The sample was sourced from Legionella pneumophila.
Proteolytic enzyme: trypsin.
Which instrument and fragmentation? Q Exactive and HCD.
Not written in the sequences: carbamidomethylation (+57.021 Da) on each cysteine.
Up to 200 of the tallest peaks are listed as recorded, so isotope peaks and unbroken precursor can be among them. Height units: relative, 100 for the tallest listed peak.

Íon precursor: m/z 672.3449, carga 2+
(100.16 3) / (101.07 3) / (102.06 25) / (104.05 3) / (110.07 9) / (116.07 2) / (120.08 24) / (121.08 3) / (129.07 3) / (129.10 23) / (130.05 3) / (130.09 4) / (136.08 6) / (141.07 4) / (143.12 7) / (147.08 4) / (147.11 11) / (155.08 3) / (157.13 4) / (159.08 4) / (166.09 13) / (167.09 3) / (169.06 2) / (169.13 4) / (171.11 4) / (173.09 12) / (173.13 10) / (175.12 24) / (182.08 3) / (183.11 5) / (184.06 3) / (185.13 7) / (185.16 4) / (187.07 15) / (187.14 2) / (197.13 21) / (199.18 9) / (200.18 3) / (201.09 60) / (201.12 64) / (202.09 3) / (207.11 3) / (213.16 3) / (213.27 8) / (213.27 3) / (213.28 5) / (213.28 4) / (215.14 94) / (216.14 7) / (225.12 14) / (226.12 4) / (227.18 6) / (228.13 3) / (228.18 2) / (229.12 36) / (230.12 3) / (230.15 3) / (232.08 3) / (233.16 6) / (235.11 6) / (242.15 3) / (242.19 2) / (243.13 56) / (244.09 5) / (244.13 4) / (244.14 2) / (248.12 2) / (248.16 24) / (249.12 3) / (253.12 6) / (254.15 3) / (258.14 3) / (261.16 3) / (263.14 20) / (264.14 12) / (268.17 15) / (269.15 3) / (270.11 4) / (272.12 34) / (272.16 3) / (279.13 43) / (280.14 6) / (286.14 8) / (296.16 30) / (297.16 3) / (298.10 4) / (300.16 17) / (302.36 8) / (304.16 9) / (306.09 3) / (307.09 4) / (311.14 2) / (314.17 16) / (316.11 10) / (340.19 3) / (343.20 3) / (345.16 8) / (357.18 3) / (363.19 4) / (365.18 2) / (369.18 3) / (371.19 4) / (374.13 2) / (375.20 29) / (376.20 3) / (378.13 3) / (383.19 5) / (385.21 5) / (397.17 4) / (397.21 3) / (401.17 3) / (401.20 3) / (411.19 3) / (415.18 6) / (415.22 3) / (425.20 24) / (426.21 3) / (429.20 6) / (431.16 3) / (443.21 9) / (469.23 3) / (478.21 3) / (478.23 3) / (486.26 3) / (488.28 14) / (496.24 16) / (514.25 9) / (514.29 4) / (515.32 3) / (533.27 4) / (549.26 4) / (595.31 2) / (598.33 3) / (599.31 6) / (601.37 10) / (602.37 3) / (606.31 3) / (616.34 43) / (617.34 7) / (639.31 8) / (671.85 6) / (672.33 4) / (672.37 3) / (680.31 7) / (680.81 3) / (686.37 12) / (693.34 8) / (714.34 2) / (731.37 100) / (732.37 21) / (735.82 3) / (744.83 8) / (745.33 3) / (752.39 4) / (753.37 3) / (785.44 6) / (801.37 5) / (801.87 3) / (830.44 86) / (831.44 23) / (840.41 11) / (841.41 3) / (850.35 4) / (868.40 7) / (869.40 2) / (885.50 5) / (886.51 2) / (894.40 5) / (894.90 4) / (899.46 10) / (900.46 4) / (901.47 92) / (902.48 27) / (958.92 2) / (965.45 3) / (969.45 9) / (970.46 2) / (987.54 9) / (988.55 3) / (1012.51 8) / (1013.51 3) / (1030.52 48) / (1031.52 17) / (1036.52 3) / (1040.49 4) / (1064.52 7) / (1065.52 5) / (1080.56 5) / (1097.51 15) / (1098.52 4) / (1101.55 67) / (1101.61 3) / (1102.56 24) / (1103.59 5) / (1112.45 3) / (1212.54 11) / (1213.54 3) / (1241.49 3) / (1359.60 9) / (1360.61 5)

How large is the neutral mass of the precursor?
1342.675 Da, where the mass equals 2 times (m/z − 1.00728).

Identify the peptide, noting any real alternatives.
ELAEAVDQIAER (secure)

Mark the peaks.
Q immonium (101.07) | a1 (102.06) | int AV-CO (143.12) | int LA-CO (157.13) | int AV (171.11) | int AE-CO (173.09) | y1 (175.12) | int LA (185.13) | int AE (201.09) | int AE 13C (202.09) | a2 (215.14) | a2 13C (216.14) | b2-H2O (225.12) | int QI (242.15) | b2 (243.13) | int DQ (244.09) | b2 13C (244.14) | int AEA (272.12) | b3-H2O (296.16) | b3-H2O 13C (297.16) | int EAV (300.16) | y2 (304.16) | b3 (314.17) | int DQI (357.18) | int AEAV (371.19) | y3 (375.20) | y3 13C (376.20) | int LAEA (385.21) | a4 (415.22) | b4-H2O (425.20) | b4-H2O 13C (426.21) | b4 (443.21) | a5 (486.26) | y4 (488.28) | b5-H2O (496.24) | b5 (514.25) | b6-H2O (595.31) | y5-H2O (598.33) | y5-NH3 (599.31) | y5 (616.34) | y5 13C (617.34) | y6-NH3 (714.34) | y6 (731.37) | y6 13C (732.37) | y7 (830.44) | y7 13C (831.44) | y8 (901.47) | y8 13C (902.48) | y9-H2O (1012.51) | y9-H2O 13C (1013.51) | y9 (1030.52) | y9 13C (1031.52) | y10 (1101.55) | y10 13C (1102.56)
Probably co-isolated: VEGEIEFDGAEFSKDDTK (3+, m/z 672.64): y1 (147.11) | b2 (229.12) | y2 (248.16) | b3 (286.14) | y3 (363.19) | b4 (415.18) | y4 (478.21) | y5 (606.31) | y6 (693.34) | y7 (840.41) | y8 (969.45) | y9 (1040.49) | y10 (1097.51) | y11 (1212.54) | y12 (1359.60)